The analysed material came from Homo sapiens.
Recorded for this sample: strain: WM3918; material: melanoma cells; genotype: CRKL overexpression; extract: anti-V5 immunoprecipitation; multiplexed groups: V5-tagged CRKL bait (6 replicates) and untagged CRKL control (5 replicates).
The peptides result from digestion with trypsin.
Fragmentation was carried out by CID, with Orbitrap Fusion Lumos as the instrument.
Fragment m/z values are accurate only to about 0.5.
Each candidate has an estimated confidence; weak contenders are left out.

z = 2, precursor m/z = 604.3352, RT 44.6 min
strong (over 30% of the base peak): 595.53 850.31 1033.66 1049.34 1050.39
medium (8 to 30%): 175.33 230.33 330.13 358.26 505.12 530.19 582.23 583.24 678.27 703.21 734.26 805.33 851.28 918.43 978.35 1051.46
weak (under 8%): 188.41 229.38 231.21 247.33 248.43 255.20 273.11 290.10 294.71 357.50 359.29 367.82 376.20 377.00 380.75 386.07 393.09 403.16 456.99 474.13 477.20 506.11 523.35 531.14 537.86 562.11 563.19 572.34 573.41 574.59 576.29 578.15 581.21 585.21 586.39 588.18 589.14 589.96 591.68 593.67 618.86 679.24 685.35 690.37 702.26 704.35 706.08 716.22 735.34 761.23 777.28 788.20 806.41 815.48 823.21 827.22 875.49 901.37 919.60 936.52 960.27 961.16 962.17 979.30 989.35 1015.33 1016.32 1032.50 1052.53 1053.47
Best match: (tmt)-QFTQALDR (99%)
Molecular formula: C50[13C]4H87N14[15N]O16
Monoisotopic mass: 1206.6560 Da
Precursor error: -0.1 ppm
Explained intensity: 41%
Protein match: Large ribosomal subunit protein eL8 (RPL7A, P62424)
Species: Homo sapiens
Observed mass: 1206.656 Da
Peak labels: y2-NH3 (273.11), y2 (290.10), a1 (330.13), b1 (358.26), b1+i (359.29), y3-NH3 (386.07), y3 (403.16), y4 (474.13), a2 (477.20), b2 (505.12), b2+i (506.11), y5-NH3 (585.21), b3-H2O (588.18), precursor-H2O^2 (595.53), y6 (703.21), y6+i (704.35), b4-H2O (716.22), b4 (734.26), b4+i (735.34), b5 (805.33), b5+i (806.41), y7 (850.31), y7+i (851.28), b6 (918.43), b6+i (919.60), b7-NH3 (1016.32)